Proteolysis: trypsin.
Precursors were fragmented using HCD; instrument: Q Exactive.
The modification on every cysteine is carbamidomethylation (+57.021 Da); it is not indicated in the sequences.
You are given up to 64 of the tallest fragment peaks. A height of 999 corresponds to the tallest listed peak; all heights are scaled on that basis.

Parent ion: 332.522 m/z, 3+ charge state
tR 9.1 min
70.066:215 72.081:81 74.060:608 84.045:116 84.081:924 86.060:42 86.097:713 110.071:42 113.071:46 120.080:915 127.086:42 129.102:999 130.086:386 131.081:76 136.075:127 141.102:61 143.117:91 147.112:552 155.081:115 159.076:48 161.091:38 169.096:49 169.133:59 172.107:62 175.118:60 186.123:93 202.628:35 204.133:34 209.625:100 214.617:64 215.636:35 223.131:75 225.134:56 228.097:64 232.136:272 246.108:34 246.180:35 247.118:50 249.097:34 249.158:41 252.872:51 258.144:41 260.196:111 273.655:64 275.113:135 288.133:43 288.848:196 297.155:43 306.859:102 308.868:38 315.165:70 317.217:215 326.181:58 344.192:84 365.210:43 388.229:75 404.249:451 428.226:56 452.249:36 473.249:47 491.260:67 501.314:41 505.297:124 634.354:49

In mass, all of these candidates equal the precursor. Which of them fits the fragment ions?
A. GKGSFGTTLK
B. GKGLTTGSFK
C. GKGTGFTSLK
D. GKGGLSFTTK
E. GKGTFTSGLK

Answer: E, GKGTFTSGLK. Matches among the b and y ions: 4 for A, 3 for B, 5 for C, 3 for D and 10 for E.

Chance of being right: 99%
Peak labels:
y1-H2O	129.102
immonium K-NH3	84.081
immonium F	120.080
immonium L/I	86.097
y1++	74.060
y1	147.112
y4	404.249
y1-NH3	130.086
y3	317.217
y5	505.297
y2	260.196
b2	186.123
b4	344.192
internal GT-CO	131.081
b5	491.260
internal TSG-H2O	228.097
b4-H2O	326.181
b3-H2O	225.134
y6-H2O	634.354
b2-NH3	169.096
internal GT	159.076
b5-H2O	473.249
b3-H2O++	113.071
internal SGL	258.144
y4++	202.628
internal TSG	246.108